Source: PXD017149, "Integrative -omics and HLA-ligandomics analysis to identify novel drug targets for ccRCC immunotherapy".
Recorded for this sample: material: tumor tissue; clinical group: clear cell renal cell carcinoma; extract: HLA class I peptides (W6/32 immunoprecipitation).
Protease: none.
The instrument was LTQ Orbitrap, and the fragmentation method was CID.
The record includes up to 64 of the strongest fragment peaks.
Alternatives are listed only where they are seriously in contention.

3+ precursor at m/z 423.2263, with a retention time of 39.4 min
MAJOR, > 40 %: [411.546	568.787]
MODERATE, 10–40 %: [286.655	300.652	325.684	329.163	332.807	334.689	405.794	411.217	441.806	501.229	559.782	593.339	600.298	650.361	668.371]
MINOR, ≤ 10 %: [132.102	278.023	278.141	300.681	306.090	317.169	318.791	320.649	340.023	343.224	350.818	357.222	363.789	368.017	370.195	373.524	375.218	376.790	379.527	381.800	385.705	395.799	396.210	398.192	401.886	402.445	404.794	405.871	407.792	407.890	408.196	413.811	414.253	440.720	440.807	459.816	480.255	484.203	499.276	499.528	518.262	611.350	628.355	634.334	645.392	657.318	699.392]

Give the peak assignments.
{"132.102": "y1", "611.350": "y5", "668.371": "y6", "334.689": "y6++", "501.229": "b4", "600.298": "b5", "300.652": "b5++", "657.318": "b6", "329.163": "b6++", "385.705": "b7++", "518.262": "b9++", "568.787": "b10++", "480.255": "y4-H2O", "593.339": "y5-H2O", "650.361": "y6-H2O", "325.684": "y6-H2O++", "375.218": "y7-H2O++", "484.203": "b4-NH3", "320.649": "b6-NH3++", "559.782": "b10-H2O++", "634.334": "p++"}

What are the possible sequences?
KEENVGLHQTL
Chance of being right: 0.99